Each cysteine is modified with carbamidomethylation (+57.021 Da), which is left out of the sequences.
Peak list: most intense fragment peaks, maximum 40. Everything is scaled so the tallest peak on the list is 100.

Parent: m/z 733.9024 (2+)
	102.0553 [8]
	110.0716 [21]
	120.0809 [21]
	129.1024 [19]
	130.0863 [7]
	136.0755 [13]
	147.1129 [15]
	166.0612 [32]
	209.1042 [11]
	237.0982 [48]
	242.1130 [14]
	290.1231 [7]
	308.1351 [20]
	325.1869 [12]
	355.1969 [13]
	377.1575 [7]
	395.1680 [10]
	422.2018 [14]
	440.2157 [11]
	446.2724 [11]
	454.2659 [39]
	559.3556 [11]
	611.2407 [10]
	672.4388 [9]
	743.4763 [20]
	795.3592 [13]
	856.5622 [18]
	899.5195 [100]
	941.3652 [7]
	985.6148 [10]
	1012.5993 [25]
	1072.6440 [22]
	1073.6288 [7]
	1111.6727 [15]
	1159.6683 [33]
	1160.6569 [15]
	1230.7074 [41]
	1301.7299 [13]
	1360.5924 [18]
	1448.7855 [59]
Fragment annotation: 446.2724 = y4, 559.3556 = y5, 672.4388 = y6, 743.4763 = y7, 856.5622 = y8, 1072.6440 = y10, 1159.6683 = y11, 1230.7074 = y12, 1301.7299 = y13, 166.0612 = b1, 237.0982 = b2, 308.1351 = b3, 395.1680 = b4, 611.2407 = b6, 795.3592 = b8, 290.1231 = b3-H2O, 377.1575 = b4-H2O, 209.1042 = a2, 102.0553 = imm E, 110.0716 = imm H
What it could be:
1. [Formyl]-HAASSELAIITIGR (85%)
Monoisotopic mass: 1465.7889 Da; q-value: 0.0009; Source protein: Beta-glucosidase (SAMN05444388_104193, A0A1M5MJ24); Order not shown by the fragments: S5-E6, T11-R14

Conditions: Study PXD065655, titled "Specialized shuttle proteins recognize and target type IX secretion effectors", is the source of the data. The sample analysed here came from Flavobacterium johnsoniae. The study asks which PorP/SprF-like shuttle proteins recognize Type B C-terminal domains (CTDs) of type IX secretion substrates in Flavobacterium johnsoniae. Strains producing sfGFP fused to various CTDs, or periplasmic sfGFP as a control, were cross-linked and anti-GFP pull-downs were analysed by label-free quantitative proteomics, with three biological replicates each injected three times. The sample: strain: CJ1827 (streptomycin-resistant derivative of ATCC 17061); material: cell lysate; medium: Casitone Yeast Extract (CYE); extract: anti-GFP co-immunoprecipitation after DSSO cross-linking. The protease here was trypsin. Mass spectrometer used: Q Exactive Plus. Note that fragments of known charge are reported as if singly charged.